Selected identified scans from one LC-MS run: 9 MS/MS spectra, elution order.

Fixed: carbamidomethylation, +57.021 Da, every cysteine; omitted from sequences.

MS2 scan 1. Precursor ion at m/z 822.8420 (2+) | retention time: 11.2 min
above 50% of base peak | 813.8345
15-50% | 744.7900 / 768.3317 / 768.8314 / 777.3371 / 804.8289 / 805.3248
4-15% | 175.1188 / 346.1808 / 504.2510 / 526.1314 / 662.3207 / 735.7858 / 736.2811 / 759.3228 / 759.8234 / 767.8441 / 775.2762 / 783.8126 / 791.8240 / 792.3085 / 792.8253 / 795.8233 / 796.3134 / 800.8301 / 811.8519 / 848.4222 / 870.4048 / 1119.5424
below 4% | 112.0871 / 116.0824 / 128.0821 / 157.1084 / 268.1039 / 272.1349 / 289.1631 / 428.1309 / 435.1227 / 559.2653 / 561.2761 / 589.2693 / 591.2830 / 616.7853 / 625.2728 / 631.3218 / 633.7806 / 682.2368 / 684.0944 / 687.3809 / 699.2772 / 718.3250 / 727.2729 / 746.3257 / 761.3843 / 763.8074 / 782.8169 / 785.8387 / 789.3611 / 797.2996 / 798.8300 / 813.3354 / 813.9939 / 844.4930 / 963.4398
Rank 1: NGGCDRDSVASGTGNR with a sodium ion in place of a proton (+21.982 Da); the site is not settled (confidence 0.90)
Peaks accounted for: 112.0871 is Imm-R-NH3 | 157.1084 is y1-H2O | 175.1188 is y1 | 272.1349 is y2-NH3 | 289.1631 is y2 | 346.1808 is y3 | 504.2510 is y5 | 526.1314 is b5 | 591.2830 is y6 | 662.3207 is y7 | 682.2368 is b6 | 727.2729 is b15-NH3++ | 735.7858 is b15++ | 736.2811 is b15++ isotope | 761.3843 is y8 | 813.8345 is parent-H2O++ | 848.4222 is y9 | 963.4398 is y10 | 1119.5424 is y11

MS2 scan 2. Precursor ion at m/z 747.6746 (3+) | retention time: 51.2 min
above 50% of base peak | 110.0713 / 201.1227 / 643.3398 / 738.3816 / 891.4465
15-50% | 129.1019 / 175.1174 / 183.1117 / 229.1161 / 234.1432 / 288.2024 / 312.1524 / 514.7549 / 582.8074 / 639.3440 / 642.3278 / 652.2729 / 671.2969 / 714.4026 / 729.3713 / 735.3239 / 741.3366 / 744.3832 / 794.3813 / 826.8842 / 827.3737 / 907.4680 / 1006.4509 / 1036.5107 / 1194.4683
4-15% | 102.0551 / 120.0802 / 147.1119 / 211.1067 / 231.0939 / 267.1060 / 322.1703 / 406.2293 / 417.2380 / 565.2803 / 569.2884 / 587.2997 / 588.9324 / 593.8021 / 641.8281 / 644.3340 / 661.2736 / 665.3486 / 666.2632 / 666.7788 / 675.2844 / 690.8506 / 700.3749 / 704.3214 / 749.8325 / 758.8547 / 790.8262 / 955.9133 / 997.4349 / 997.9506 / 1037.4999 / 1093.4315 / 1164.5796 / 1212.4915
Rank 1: EVTEEHQEETHFTPEELR isolated at M+1 (confidence 0.99)
Peaks accounted for: 102.0551 is a1 | 110.0713 is Imm-H | 120.0802 is Imm-F | 175.1174 is y1 | 201.1227 is a2 | 211.1067 is b2-H2O | 229.1161 is b2 | 231.0939 is internal TE | 267.1060 is internal EH | 288.2024 is y2 | 312.1524 is b3-H2O | 322.1703 is y5++ | 417.2380 is y3 | 514.7549 is y8++ | 565.2803 is y9++ | 643.3398 is y5 | 666.2632 is b11-H2O++ | 666.7788 is b11-NH3++ | 671.2969 is y16+++ | 675.2844 is b11++ | 704.3214 is y17+++ | 741.3366 is parent-H2O+++ | 744.3832 is y6 | 749.8325 is y12-NH3++ | 790.8262 is b13-NH3++ | 826.8842 is y13++ | 891.4465 is y7 | 955.9133 is y15++ | 997.4349 is y16-H2O++ | 997.9506 is y16-NH3++ | 1006.4509 is y16++ | 1093.4315 is b9-H2O | 1194.4683 is b10-H2O | 1212.4915 is b10

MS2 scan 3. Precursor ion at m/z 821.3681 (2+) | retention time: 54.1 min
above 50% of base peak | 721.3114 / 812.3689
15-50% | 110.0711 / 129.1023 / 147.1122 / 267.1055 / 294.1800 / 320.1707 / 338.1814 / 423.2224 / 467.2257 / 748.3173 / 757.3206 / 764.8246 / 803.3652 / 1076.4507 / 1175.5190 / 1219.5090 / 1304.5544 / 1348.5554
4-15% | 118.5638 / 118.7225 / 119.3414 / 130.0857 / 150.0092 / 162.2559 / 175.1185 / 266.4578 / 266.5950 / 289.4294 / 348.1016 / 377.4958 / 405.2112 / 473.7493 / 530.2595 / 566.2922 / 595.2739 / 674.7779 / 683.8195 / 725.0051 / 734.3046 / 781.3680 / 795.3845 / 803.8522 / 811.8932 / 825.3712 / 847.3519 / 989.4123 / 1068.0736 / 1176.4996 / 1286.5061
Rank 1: LSHEVSGDSLGDEFK with a sodium ion in place of a proton (+21.982 Da) (unlocalised) (confidence 0.90)
Peaks accounted for: 110.0711 is Imm-H | 129.1023 is y1-H2O | 130.0857 is y1-NH3 | 147.1122 is y1 | 267.1055 is internal HE | 294.1800 is y2 | 320.1707 is b3-H2O | 338.1814 is b3 | 405.2112 is y3-H2O | 423.2224 is y3 | 467.2257 is b4 | 566.2922 is b5 | 595.2739 is y5 | 674.7779 is b13++ | 721.3114 is y13++ | 748.3173 is b14++ | 764.8246 is y14++ | 795.3845 is y7 | 812.3689 is parent-H2O++ | 847.3519 is b8 | 989.4123 is y9 | 1076.4507 is y10 | 1175.5190 is y11 | 1219.5090 is b12 | 1304.5544 is y12 | 1348.5554 is b13

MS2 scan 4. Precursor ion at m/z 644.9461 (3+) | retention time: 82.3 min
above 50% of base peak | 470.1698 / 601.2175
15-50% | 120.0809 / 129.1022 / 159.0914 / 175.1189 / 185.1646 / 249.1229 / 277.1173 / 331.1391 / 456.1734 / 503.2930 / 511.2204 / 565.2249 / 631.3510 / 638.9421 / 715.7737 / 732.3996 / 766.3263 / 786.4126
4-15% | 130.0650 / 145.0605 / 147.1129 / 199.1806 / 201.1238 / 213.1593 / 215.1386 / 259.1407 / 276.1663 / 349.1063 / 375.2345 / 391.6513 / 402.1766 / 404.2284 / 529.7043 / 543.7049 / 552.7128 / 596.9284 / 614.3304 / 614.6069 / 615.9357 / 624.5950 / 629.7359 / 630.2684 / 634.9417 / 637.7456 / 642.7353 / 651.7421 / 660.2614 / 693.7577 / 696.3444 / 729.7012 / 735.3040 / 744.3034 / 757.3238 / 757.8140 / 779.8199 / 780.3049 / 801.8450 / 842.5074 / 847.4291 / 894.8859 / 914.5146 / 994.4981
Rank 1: SGWAPCIEFDTQGAVTR + a calcium ion in place of two protons (+37.947 Da) (site open) (confidence 0.90)
Peaks accounted for: 120.0809 is Imm-F | 145.0605 is b2 | 159.0914 is Imm-W | 175.1189 is y1 | 259.1407 is y2-NH3 | 276.1663 is y2 | 331.1391 is b3 | 375.2345 is y3 | 402.1766 is b4 | 503.2930 is y5 | 596.9284 is y15+++ | 614.3304 is y6-NH3 | 615.9357 is y16+++ | 631.3510 is y6 | 638.9421 is parent-H2O+++ | 732.3996 is y7 | 757.3238 is y13-H2O++ | 757.8140 is y13-NH3++ | 766.3263 is y13++ | 801.8450 is y14++ | 847.4291 is y8 | 894.8859 is y15++ | 994.4981 is y9

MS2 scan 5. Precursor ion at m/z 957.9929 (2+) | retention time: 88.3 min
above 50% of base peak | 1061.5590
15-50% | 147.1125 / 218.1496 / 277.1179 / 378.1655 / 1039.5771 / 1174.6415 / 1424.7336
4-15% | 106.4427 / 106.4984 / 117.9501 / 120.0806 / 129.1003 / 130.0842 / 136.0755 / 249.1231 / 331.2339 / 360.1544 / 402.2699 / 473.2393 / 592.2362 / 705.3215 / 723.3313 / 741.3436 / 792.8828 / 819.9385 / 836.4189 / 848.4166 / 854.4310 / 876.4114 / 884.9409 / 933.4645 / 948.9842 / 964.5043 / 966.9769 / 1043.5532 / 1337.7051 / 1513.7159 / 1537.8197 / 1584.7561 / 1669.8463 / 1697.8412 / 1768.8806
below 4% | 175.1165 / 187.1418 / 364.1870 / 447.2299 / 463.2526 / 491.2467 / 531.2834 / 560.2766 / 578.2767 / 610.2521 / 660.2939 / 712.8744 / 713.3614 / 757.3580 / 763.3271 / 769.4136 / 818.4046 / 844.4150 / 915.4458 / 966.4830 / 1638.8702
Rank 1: FETLSYLPPLSQDALAK with a sodium ion in place of a proton (+21.982 Da) (unlocalised) (confidence 0.90)
Peaks accounted for: 120.0806 is Imm-F | 129.1003 is y1-H2O | 130.0842 is y1-NH3 | 136.0755 is Imm-Y | 147.1125 is y1 | 218.1496 is y2 | 249.1231 is a2 | 277.1179 is b2 | 331.2339 is y3 | 360.1544 is b3-H2O | 364.1870 is internal LSY | 378.1655 is b3 | 402.2699 is y4 | 463.2526 is a4 | 473.2393 is b4-H2O | 491.2467 is b4 | 531.2834 is y10++ | 560.2766 is b5-H2O | 578.2767 is b5 | 660.2939 is internal PPLSQD[Cation:Na] | 712.8744 is y13++ | 723.3313 is b6-H2O | 741.3436 is b6 | 769.4136 is y14++ | 819.9385 is y15++ | 836.4189 is b7-H2O | 854.4310 is b7 | 933.4645 is b8-H2O | 948.9842 is parent-H2O++ | 964.5043 is y9 | 1043.5532 is y10-H2O | 1061.5590 is y10 | 1174.6415 is y11 | 1337.7051 is y12 | 1424.7336 is y13 | 1513.7159 is b13 | 1537.8197 is y14 | 1584.7561 is b14 | 1638.8702 is y15 | 1669.8463 is a15 | 1697.8412 is b15 | 1768.8806 is b16

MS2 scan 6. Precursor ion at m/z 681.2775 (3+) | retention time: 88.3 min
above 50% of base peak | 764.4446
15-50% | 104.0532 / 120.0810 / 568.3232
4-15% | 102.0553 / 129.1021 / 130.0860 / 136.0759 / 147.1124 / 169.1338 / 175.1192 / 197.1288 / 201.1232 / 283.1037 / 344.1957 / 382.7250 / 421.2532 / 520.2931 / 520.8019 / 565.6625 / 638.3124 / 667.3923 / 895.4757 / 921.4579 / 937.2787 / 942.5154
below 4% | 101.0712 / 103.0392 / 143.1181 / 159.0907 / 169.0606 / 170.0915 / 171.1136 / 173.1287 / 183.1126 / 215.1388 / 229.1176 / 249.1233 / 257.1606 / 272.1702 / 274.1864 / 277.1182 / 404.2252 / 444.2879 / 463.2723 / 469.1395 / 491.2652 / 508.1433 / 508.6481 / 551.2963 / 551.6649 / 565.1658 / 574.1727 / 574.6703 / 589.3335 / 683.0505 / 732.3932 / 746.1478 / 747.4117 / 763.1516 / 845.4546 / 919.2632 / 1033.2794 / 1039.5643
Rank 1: EGNFDM[Oxidation]VGNNMPVFFVR and an iron(III) ion in place of three protons (+52.911 Da), position not fixed by the fragments (confidence 0.90)
Peaks accounted for: 104.0532 is Imm-M | 120.0810 is Imm-F | 169.1338 is internal PV-CO | 175.1192 is y1 | 197.1288 is internal PV | 257.1606 is y2-NH3 | 274.1864 is y2 | 344.1957 is internal PVF | 382.7250 is y6++ | 404.2252 is y3-NH3 | 421.2532 is y3 | 491.2652 is internal PVFF | 551.2963 is y4-NH3 | 568.3232 is y4 | 667.3923 is y5 | 747.4117 is y6-NH3 | 763.1516 is b6 | 764.4446 is y6 | 895.4757 is y7 | 1033.2794 is b9

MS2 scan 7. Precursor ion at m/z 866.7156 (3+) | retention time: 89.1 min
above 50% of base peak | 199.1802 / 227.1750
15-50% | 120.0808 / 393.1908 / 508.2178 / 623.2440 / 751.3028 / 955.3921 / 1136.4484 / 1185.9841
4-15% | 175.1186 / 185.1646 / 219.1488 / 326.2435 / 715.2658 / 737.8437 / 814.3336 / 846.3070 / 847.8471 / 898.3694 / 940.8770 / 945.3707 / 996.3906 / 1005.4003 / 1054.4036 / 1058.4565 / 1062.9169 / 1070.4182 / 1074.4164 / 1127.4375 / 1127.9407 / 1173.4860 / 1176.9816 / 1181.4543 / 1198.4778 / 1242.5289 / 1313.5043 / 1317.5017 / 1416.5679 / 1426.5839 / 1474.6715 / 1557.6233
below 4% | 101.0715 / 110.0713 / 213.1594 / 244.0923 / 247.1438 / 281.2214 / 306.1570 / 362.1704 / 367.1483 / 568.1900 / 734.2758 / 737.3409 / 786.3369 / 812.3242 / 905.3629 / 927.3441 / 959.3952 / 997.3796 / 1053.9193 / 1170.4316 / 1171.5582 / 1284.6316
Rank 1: ILVFDEADHMLDQDGFQDDSMR isolated at M+1 (confidence 0.99)
Peaks accounted for: 101.0715 is Imm-Q | 110.0713 is Imm-H | 120.0808 is Imm-F | 175.1186 is y1 | 185.1646 is internal LV-CO | 199.1802 is a2 | 213.1594 is internal LV | 219.1488 is internal VF-CO | 227.1750 is b2 | 244.0923 is internal DQ | 247.1438 is internal VF | 306.1570 is y2 | 326.2435 is b3 | 362.1704 is internal VFD | 367.1483 is y6-H2O++ | 393.1908 is y3 | 508.2178 is y4 | 623.2440 is y5 | 734.2758 is y6-NH3 | 751.3028 is y6 | 847.8471 is y14++ | 898.3694 is y7 | 905.3629 is y15++ | 940.8770 is y16++ | 955.3921 is y8 | 996.3906 is y17-H2O++ | 1005.4003 is y17++ | 1054.4036 is y18-NH3++ | 1062.9169 is y18++ | 1070.4182 is y9 | 1127.4375 is y19-H2O++ | 1127.9407 is y19-NH3++ | 1136.4484 is y19++ | 1176.9816 is y20-H2O++ | 1181.4543 is y10-NH3 | 1185.9841 is y20++ | 1198.4778 is y10 | 1242.5289 is y21++ | 1284.6316 is b11 | 1313.5043 is y11 | 1426.5839 is y12 | 1557.6233 is y13

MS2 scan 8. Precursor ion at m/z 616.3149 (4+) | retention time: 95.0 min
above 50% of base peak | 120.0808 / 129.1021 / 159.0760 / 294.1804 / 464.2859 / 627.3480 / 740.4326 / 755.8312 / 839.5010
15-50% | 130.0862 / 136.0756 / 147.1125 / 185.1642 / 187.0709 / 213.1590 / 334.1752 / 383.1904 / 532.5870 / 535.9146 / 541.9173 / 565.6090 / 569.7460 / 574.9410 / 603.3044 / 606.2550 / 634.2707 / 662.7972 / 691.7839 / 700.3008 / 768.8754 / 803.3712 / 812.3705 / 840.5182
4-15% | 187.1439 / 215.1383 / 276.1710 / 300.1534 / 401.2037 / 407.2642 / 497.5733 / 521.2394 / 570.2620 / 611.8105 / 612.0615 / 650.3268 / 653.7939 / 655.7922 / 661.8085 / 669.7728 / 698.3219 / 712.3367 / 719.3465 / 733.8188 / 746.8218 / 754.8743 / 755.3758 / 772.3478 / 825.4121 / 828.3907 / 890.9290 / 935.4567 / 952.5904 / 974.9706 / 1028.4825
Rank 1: DALTLPATTTDEDKLVLYGLFK with a calcium ion in place of two protons (+37.947 Da) (unlocalised) (confidence 0.90)
Peaks accounted for: 120.0808 is Imm-F | 129.1021 is y1-H2O | 130.0862 is y1-NH3 | 136.0756 is Imm-Y | 147.1125 is y1 | 159.0760 is a2 | 185.1642 is internal LV-CO | 187.0709 is b2 | 187.1439 is internal LT-CO | 213.1590 is internal LV | 215.1383 is internal LT | 276.1710 is y2-H2O | 294.1804 is y2 | 300.1534 is b3 | 334.1752 is internal LYG | 383.1904 is b4-H2O | 401.2037 is b4 | 407.2642 is y3 | 464.2859 is y4 | 611.8105 is parent-H2O++++ | 612.0615 is parent-NH3++++ | 627.3480 is y5 | 650.3268 is y17+++ | 740.4326 is y6 | 746.8218 is b14-H2O++ | 755.8312 is b14++ | 803.3712 is b15-H2O++ | 812.3705 is b15++ | 839.5010 is y7 | 890.9290 is y15++ | 952.5904 is y8 | 1028.4825 is b19++

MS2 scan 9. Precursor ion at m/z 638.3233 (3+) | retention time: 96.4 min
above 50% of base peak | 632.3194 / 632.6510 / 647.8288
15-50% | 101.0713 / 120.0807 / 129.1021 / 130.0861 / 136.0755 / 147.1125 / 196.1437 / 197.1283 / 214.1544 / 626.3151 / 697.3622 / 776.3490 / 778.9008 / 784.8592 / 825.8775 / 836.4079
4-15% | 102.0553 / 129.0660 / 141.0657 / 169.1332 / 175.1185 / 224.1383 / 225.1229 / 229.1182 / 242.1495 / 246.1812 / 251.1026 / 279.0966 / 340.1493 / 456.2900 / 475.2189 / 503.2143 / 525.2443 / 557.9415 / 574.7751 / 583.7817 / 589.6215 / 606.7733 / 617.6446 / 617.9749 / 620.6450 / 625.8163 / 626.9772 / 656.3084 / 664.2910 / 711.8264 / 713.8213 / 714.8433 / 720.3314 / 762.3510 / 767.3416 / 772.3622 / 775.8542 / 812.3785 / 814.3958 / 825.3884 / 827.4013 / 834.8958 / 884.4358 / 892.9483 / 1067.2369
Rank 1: QLDYVPATISALEEVVK + a calcium ion in place of two protons (+37.947 Da) (site open) (confidence 0.90)
Peaks accounted for: 101.0713 is a1 | 102.0553 is Imm-E | 129.1021 is y1-H2O | 130.0861 is y1-NH3 | 136.0755 is Imm-Y | 147.1125 is y1 | 169.1332 is internal VP-CO | 197.1283 is internal VP | 214.1544 is a2 | 224.1383 is b2-H2O | 225.1229 is b2-NH3 | 229.1182 is internal LD | 242.1495 is b2 | 246.1812 is y2 | 251.1026 is internal DY-CO | 279.0966 is internal DY | 340.1493 is b3-NH3 | 475.2189 is internal DYVP | 503.2143 is b4-NH3 | 557.9415 is y15+++ | 632.3194 is parent-H2O+++ | 632.6510 is parent-NH3+++ | 647.8288 is y12++ | 697.3622 is y13++ | 778.9008 is y14++ | 825.3884 is y7 | 827.4013 is y15-H2O++ | 836.4079 is y15++ | 884.4358 is y16-NH3++ | 892.9483 is y16++

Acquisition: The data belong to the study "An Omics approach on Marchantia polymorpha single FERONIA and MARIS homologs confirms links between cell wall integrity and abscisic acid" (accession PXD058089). Taxonomy: Marchantia polymorpha. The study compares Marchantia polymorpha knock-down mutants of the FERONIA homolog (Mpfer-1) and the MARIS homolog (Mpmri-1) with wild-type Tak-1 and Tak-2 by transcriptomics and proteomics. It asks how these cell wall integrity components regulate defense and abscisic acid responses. The sample: run type: fraction series; material: thallus with rhizoids; pooled conditions: Tak-1, Tak-2, Mpfer-1, Mpmri-1; extract: strong cation exchange fractionation; fraction: SCX fraction 7. Peptides were generated by digestion with trypsin. Instrument: Q Exactive Plus, HCD.